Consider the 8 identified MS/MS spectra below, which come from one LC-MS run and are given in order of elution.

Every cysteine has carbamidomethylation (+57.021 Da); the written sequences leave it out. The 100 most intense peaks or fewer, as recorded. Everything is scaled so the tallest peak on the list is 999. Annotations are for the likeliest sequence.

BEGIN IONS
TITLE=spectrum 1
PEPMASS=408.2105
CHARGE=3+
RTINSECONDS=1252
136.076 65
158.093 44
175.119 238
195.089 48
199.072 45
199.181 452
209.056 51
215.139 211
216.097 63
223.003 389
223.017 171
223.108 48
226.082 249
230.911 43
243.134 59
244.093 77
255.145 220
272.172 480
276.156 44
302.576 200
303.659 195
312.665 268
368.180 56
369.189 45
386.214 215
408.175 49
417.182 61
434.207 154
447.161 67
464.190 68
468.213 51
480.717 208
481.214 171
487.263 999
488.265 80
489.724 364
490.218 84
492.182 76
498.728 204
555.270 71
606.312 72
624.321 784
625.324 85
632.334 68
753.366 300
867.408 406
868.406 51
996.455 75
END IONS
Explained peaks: y(1)+ +R = 175.12, y(2)+ +P = 272.17, y(3)+ +N = 386.21, y(4)+ +T = 487.26, y(5)+ +H = 624.32, y(5)++ = 312.67, y(6)+ +E = 753.37, y(7)+ +N = 867.41, y(7)++ = 434.21, y(8)+ +E = 996.46, y(8)++ = 498.73, y(9)++ +I = 555.27, y(1)-NH3+ = 158.09, y(2)-NH3+ = 255.15, y(3)-NH3+ = 369.19, y(5)-H2O+ = 606.31, y(5)-H2O++ = 303.66, y(6)-H2O++ = 368.18, y(8)-H2O++ = 489.72, y(8)-NH3++ = 490.22, a(2)+ = 199.18, IE-CO internal = 215.14, TN internal = 216.10, EN-H2O internal = 226.08, IE internal = 243.13, EN internal = 244.09, y(4)+ 13C = 488.27, y(5)+ 13C = 625.32, y(7)+ 13C = 868.41
Assignment: IIENEHTNPR, probability 0.99
Explained intensity: 77%; From protein: Phospholipase D (KK1_000207, A0A151SH51); Residues whose order the peaks leave open: none

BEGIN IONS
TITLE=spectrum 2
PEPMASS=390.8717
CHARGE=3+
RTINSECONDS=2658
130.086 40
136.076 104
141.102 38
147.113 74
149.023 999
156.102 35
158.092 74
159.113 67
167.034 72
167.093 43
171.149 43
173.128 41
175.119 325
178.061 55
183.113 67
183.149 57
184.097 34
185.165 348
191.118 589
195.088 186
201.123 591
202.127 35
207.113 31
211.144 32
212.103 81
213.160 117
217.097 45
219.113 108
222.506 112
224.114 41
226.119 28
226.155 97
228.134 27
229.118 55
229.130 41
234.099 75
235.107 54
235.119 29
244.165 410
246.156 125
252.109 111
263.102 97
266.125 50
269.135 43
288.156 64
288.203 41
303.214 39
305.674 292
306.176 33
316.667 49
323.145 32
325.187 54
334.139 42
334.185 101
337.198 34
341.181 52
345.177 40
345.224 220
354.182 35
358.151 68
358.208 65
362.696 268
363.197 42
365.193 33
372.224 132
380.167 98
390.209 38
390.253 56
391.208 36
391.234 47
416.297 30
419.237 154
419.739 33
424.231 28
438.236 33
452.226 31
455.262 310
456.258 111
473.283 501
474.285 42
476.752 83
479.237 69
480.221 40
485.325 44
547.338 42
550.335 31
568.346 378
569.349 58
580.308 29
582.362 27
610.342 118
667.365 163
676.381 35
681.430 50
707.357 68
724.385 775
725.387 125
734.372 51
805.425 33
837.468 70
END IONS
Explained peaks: y(1)+ +R = 175.12, y(2)+ +A = 246.16, y(3)+ +V = 345.22, y(4)+ +Q = 473.28, y(5)+ +H = 610.34, y(5)++ = 305.67, y(6)+ +G = 667.37, y(6)++ = 334.19, y(7)+ +G = 724.39, y(7)++ = 362.70, y(8)+ +L = 837.47, y(8)++ = 419.24, y(9)++ +D = 476.75, b(2)+ +AF = 219.11, b(3)+ +D = 334.14, y(1)-NH3+ = 158.09, y(2)-NH3+ = 229.13, y(4)-NH3+ = 456.26, y(7)-NH3+ = 707.36, y(7)-NH3++ = 354.18, a(2)+ = 191.12, LGG internal = 228.13, GGH internal = 252.11, GHQ internal = 323.15, HQV internal = 365.19, GGHQ internal = 380.17, y(5)++ 13C = 306.18, y(7)++ 13C = 363.20, y(8)++ 13C = 419.74, y(4)+ 13C = 474.29, y(7)+ 13C = 725.39
Assignment: AFDLGGHQVAR, probability 0.99
Explained intensity: 43%; Residues whose order the peaks leave open: A1-F2

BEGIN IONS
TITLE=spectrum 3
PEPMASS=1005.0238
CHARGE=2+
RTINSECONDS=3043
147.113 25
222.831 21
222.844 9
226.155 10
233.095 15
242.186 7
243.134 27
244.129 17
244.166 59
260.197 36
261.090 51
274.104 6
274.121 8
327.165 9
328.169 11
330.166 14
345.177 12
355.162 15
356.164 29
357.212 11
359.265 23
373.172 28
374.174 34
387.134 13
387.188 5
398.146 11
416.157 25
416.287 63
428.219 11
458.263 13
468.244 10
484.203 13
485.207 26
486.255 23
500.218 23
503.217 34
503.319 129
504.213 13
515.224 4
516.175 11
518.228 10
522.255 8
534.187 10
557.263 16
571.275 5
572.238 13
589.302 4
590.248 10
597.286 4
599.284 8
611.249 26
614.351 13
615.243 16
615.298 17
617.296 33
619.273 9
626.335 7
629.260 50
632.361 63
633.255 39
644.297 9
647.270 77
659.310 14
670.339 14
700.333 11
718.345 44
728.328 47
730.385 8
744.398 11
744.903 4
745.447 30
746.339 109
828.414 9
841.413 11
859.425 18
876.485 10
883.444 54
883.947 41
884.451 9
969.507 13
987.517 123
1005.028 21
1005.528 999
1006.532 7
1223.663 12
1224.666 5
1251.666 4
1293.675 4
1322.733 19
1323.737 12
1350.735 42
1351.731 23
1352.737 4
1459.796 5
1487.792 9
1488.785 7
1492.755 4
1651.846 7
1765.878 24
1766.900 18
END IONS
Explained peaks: y(1)+ +K = 147.11, y(2)+ +P = 244.17, y(4)+ +YD = 522.26, y(5)+ +H = 659.31, b(2)+ +LC = 274.12, b(8)+ = 828.41, b(12)+ = 1251.67, b(12)++ = 626.34, b(13)+ +V = 1350.74, b(14)+ +H = 1487.79, b(14)++ = 744.40, b(16)+ +YD = 1765.88, b(16)++ = 883.44, y(2)-H2O+ = 226.16, b(6)-H2O+ = 597.29, a(12)+ = 1223.66, a(13)+ = 1322.73, a(14)+ = 1459.80, precursor++ = 1005.03, b(14)++ 13C = 744.90, b(16)++ 13C = 883.95, b(16)++ 13C2 = 884.45, a(12)+ 13C = 1224.67, a(13)+ 13C = 1323.74, b(13)+ 13C = 1351.73, b(13)+ 13C2 = 1352.74, b(14)+ 13C = 1488.79
Assignment: LCAQAAGRPVNIVHYDPK, probability 0.90
Explained intensity: 14%; From protein: NAD-dependent epimerase/dehydratase domain-containing protein (KK1_006846, A0A151U4L8); Residues whose order the peaks leave open: L1-C2, A3-R8, P9-I12, Y15-D16

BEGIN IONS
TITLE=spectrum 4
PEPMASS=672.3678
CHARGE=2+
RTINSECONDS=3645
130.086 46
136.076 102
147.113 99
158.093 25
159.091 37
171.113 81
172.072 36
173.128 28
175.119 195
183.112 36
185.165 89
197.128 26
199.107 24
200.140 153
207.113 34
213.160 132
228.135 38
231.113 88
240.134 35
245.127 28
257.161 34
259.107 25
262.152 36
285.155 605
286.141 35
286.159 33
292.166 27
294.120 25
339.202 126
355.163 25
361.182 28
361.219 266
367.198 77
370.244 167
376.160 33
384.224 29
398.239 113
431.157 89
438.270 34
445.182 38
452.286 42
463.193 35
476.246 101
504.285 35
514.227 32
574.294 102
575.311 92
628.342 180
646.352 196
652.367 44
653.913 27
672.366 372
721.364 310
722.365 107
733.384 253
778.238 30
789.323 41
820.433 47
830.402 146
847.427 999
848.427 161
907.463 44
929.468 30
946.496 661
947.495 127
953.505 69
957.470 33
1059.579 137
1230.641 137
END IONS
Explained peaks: y(1)+ +R = 175.12, y(2)+ +S = 262.15, y(3)+ +V = 361.22, y(4)+ +D = 476.25, y(5)+ +V = 575.31, y(6)+ +A = 646.35, y(7)+ +S = 733.38, y(7)++ = 367.20, y(8)+ +N = 847.43, y(9)+ +V = 946.50, y(10)+ +L = 1059.58, y(12)+ +GN = 1230.64, b(2)+ +IG = 171.11, b(3)+ +N = 285.16, b(4)+ +L = 398.24, y(1)-NH3+ = 158.09, y(2)-NH3+ = 245.13, y(6)-H2O+ = 628.34, y(8)-NH3+ = 830.40, y(9)-NH3+ = 929.47, a(3)+ = 257.16, a(4)+ = 370.24, precursor++ = 672.37, GN internal = 172.07, LV-CO internal = 185.17, NL-CO internal = 200.14, LV internal = 213.16, NL internal = 228.14, AVD internal = 286.14, GNLV internal = 384.22, b(3)+ 13C = 286.16, y(8)+ 13C = 848.43, y(9)+ 13C = 947.50
Assignment: IGNLVNSAVDVSR, probability 0.99
Explained intensity: 74%; From protein: Beta-D-xylosidase 4 (KK1_023548, A0A151T252); Residues whose order the peaks leave open: none

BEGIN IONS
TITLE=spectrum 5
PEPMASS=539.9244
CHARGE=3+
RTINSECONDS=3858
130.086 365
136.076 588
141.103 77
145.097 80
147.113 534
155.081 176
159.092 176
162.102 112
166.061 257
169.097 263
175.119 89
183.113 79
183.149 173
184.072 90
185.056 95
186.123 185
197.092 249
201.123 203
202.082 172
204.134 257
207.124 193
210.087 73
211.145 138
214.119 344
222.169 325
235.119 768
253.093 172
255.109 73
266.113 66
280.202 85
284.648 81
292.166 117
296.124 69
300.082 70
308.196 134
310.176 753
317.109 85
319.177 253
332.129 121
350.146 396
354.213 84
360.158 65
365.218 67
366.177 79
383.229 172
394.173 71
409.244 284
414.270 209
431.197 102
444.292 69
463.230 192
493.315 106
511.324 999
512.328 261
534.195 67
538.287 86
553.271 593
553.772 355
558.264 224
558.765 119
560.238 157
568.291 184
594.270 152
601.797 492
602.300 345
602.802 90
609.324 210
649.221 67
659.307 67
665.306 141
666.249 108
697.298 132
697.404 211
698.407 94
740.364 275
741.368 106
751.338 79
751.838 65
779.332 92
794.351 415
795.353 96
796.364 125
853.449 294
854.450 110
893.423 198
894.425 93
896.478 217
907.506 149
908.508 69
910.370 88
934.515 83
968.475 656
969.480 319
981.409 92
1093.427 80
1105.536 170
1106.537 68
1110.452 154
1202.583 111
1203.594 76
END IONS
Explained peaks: y(1)+ +K = 147.11, y(2)+ +Y = 310.18, y(3)+ +V = 409.24, y(4)+ +E = 538.29, y(5)+ +A = 609.32, y(6)+ +M = 740.36, y(7)+ +I = 853.45, y(8)+ +D = 968.48, y(9)+ +H = 1105.54, y(9)++ = 553.27, y(10)+ +P = 1202.58, y(10)++ = 601.80, y(11)++ +D = 659.31, b(2)+ +VN = 214.12, y(1)-NH3+ = 130.09, y(2)-H2O+ = 292.17, y(13)-NH3++ = 751.34, b(2)-NH3+ = 197.09, a(2)+ = 186.12, NSD internal = 317.11, MAE internal = 332.13, DPH internal = 350.15, DIM internal = 360.16, HDI internal = 366.18, DIMA internal = 431.20, PHDI internal = 463.23, PHDIM internal = 594.27, PHDIMA internal = 665.31, imm. Y = 136.08, y(9)++ 13C = 553.77, y(10)++ 13C = 602.30, y(10)++ 13C2 = 602.80, y(6)+ 13C = 741.37, y(13)-NH3++ 13C = 751.84, y(7)+ 13C = 854.45, y(8)+ 13C = 969.48, y(9)+ 13C = 1106.54, y(10)+ 13C = 1203.59
Assignment: VNSDPHDIMAEVYK, probability 0.99
Explained intensity: 48%; From protein: Cathepsin B (KK1_010972, A0A151TXA7); Residues whose order the peaks leave open: V1-N2

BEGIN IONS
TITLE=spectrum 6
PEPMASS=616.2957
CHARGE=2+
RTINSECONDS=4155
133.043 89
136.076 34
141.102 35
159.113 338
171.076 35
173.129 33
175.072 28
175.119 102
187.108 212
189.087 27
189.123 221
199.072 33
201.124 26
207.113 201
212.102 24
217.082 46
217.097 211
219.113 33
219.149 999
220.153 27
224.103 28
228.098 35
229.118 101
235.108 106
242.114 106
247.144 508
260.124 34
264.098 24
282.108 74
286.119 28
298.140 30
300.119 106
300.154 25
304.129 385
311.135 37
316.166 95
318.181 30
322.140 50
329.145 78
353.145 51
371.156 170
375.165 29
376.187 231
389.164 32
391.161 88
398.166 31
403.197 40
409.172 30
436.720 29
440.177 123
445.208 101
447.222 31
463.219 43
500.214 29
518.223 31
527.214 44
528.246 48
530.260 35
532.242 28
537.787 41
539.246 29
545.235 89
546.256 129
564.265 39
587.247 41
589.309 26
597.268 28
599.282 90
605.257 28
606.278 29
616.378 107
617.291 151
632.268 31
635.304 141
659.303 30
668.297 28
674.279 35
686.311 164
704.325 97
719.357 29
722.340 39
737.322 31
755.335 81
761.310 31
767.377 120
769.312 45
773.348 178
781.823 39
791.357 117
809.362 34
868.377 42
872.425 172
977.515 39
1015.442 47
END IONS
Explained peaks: y(2)+ +VA = 189.12, b(2)+ +FV = 247.14, b(3)+ +E = 376.19, b(4)+ +S = 463.22, b(5)+ +T = 564.27, b(6)+ +A = 635.30, b(7)+ +S = 722.34, b(8)+ +S = 809.36, b(4)-H2O+ = 445.21, b(5)-H2O+ = 546.26, b(7)-H2O+ = 704.33, b(8)-H2O+ = 791.36, a(2)+ = 219.15, STA-H2O internal = 242.11, STA internal = 260.12, SSF-H2O internal = 304.13, SSF internal = 322.14, ESTA internal = 389.16, SSFS internal = 409.17, a(2)+ 13C = 220.15
Assignment: FVESTASSFSVA, probability 0.99
Explained intensity: 41%; Residues whose order the peaks leave open: F1-V2, F9-S10, V11-A12

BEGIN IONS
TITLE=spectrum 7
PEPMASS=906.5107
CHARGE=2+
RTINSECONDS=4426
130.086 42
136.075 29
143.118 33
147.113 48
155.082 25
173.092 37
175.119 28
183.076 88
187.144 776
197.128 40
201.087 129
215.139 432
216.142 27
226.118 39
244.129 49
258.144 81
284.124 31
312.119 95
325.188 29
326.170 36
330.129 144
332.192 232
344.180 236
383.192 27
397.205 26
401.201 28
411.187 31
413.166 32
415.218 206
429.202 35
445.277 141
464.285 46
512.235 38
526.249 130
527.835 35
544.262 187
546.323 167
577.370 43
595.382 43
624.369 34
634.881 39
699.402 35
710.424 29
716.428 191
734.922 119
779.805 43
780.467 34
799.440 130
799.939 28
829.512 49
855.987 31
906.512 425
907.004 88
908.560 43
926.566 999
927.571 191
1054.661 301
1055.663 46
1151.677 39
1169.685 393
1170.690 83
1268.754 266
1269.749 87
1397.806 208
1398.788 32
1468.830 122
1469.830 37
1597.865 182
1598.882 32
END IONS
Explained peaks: y(1)+ +K = 147.11, y(3)+ +GQ = 332.19, y(4)+ +L = 445.28, y(5)+ +T = 546.32, y(7)+ +GL = 716.43, y(8)+ +L = 829.51, y(9)+ +P = 926.57, y(10)+ +K = 1054.66, y(10)++ = 527.84, y(11)+ +D = 1169.69, y(12)+ +V = 1268.75, y(12)++ = 634.88, y(13)+ +E = 1397.81, y(13)++ = 699.40, y(14)+ +A = 1468.83, y(14)++ = 734.92, y(15)+ +E = 1597.87, y(15)++ = 799.44, y(16)++ +I = 855.99, b(2)+ +TI = 215.14, b(3)+ +E = 344.18, b(4)+ +A = 415.22, b(5)+ +E = 544.26, y(1)-NH3+ = 130.09, y(2)-NH3+ = 258.14, y(9)-H2O+ = 908.56, y(11)-H2O+ = 1151.68, b(2)-H2O+ = 197.13, b(3)-H2O+ = 326.17, b(4)-H2O+ = 397.21, b(5)-H2O+ = 526.25, a(2)+ = 187.14, precursor++ = 906.51, EA-CO internal = 173.09, EA-H2O internal = 183.08, EA internal = 201.09, DK internal = 244.13, EAE-H2O internal = 312.12, EAE internal = 330.13, PLGLTL internal = 595.38, b(2)+ 13C = 216.14, y(15)++ 13C = 799.94, y(9)+ 13C = 927.57, y(10)+ 13C = 1055.66, y(11)+ 13C = 1170.69, y(12)+ 13C = 1269.75, y(14)+ 13C = 1469.83
Assignment: TIEAEVDKPLGLTLGQK, probability 0.99
Explained intensity: 90%; From protein: Rubredoxin-like domain-containing protein (KK1_025421, A0A151SD52); Residues whose order the peaks leave open: G11-L12, G15-Q16

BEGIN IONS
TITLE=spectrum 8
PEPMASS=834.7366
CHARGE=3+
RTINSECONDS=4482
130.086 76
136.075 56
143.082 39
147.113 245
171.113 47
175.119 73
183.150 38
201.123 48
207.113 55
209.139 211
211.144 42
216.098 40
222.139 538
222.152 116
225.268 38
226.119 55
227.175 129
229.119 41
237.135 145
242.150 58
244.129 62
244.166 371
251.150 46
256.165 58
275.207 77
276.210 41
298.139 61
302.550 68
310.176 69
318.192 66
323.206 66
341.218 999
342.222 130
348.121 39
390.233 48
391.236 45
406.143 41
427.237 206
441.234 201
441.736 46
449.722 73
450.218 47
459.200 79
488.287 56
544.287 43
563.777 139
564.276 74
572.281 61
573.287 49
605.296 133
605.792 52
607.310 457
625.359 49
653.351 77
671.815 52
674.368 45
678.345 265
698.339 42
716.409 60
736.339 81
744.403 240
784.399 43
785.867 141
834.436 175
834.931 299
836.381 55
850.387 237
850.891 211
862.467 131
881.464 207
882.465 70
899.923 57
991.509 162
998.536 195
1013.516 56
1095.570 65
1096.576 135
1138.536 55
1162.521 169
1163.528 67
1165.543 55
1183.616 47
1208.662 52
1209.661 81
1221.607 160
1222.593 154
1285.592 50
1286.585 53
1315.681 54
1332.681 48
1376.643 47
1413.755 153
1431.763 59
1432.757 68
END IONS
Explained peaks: y(1)+ +K = 147.11, y(2)+ +P = 244.17, y(3)+ +P = 341.22, y(3)++ = 171.11, y(4)+ +F = 488.29, y(10)+ = 1162.52, y(12)+ +TL = 1376.64, b(2)+ +LD = 229.12, b(6)+ = 744.40, b(7)+ +H = 881.46, b(7)++ = 441.23, b(9)++ +MN = 563.78, b(13)++ = 785.87, b(14)++ +E = 850.39, b(15)++ +V = 899.92, y(1)-NH3+ = 130.09, y(3)-H2O+ = 323.21, b(10)-H2O++ = 605.30, a(2)+ = 201.12, a(6)+ = 716.41, imm. Y = 136.08, y(3)+ 13C = 342.22, b(7)++ 13C = 441.74, b(9)++ 13C = 564.28, b(10)-H2O++ 13C = 605.79, b(14)++ 13C = 850.89, b(7)+ 13C = 882.47, y(10)+ 13C = 1163.53
Assignment: LDYRPVHMNTLDDEVESFPPK, probability 0.99
Explained intensity: 40%; From protein: Succinate dehydrogenase [ubiquinone] flavoprotein subunit, mitochondrial (KK1_013064, A0A151TIF1); Residues whose order the peaks leave open: L1-D2, Y3-V6, M8-N9, T10-L11, E16-S17

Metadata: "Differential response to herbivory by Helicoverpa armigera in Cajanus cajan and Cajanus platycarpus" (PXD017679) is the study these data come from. Organism of origin: Cajanus cajan. Conditions of this sample: material: leaf. Proteins were proteolysed with trypsin. The mass spectrometer was Q Exactive HF.